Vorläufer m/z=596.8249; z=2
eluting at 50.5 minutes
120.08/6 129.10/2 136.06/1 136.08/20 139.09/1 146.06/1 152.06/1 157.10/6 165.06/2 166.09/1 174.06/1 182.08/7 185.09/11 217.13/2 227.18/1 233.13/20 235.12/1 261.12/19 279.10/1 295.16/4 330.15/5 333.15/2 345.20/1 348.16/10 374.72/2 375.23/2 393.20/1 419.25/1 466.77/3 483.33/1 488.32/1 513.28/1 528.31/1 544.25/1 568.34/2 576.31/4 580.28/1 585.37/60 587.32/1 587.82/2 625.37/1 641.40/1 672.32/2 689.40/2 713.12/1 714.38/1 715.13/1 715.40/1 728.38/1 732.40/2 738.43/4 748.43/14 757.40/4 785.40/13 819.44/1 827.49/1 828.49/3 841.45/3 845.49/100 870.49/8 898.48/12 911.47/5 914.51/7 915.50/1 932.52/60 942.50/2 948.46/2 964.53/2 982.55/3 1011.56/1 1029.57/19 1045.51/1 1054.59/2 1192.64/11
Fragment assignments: 375.23 y3, 488.32 y4, 585.37 y5, 748.43 y6, 374.72 y6²⁺, 845.49 y7, 932.52 y8, 466.77 y8²⁺, 1029.57 y9, 261.12 b2, 348.16 b3, 568.34 y5-NH3, 914.51 y8-H2O, 915.50 y8-NH3, 1011.56 y9-H2O, 330.15 b3-H2O, 233.13 a2, 587.82 precursor-H2O²⁺, 1192.64 precursor, 157.10 internal PS-CO, 185.09 internal PS, 136.08 Y immonium
Interpretation: YPSPYPIRSL (0.99)
Bonds covered: 7 of 9
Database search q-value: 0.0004
Protein match: Presenilin-associated rhomboid-like protein, mitochondrial (PARL, Q9H300)
Protein positions: 89-98
Species: Homo sapiens
Observed mass: 1191.635 Da

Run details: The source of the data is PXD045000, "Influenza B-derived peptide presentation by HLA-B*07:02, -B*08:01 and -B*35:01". Species sampled: Homo sapiens. Recorded for this sample: strain: C1R.B*35:01; material: B-lymphoblastoid cells; genotype: transfected with HLA-B*35:01; treatment: uninfected; extract: HLA class I peptides immunopurified with W6/32 antibody; fraction: pool 2. No digest: the peptides were measured without adding a protease. Data were collected on Q Exactive.